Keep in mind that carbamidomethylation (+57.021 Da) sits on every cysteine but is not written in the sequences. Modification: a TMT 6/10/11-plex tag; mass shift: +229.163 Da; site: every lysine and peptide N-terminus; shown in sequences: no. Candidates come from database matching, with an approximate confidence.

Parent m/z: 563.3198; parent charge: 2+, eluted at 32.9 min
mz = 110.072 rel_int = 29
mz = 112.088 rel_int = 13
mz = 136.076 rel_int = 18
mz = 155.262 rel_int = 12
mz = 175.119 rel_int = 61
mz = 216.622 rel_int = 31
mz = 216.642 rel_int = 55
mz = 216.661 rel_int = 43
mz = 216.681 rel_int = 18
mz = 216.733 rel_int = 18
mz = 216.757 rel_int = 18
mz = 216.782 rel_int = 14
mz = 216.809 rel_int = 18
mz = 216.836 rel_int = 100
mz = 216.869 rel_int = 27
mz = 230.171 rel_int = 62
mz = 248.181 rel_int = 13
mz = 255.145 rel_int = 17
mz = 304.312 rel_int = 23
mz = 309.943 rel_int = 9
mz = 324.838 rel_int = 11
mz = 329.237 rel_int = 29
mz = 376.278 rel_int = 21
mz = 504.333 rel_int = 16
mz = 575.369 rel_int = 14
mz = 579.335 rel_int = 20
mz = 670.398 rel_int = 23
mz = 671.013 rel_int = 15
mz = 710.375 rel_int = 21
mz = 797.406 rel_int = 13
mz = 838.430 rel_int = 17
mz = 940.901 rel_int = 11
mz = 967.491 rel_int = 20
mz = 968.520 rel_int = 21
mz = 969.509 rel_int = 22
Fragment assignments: 112.088 is R-NH3 immonium | 136.076 is Y immonium | 175.119 is y(1) | 230.171 is intact tag | 329.237 is b(1) | 579.335 is b(3) | 710.375 is b(4) | 797.406 is y(6) | 838.430 is b(5)
Top candidate: VSYMQLR
Est. probability: 95%
Molecular formula: C47[13C]4H85N12[15N]O13S | Precursor error: +3.1 ppm | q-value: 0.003 | Protein match: Desmoplakin (Dsp, F1LMV6) | Taxon: Rattus norvegicus | Observed mass: 1124.625 Da | Order not fixed by the main ion series: S2-Y3

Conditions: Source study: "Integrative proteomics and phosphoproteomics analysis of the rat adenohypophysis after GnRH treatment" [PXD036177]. Origin (species): Rattus norvegicus. The sample: material: adenohypophysis; multiplexed conditions: negative control and GnRH (gonadorelin) treated. Protease used: trypsin. For these measurements the instrument was Q Exactive HF and fragmentation was done by HCD.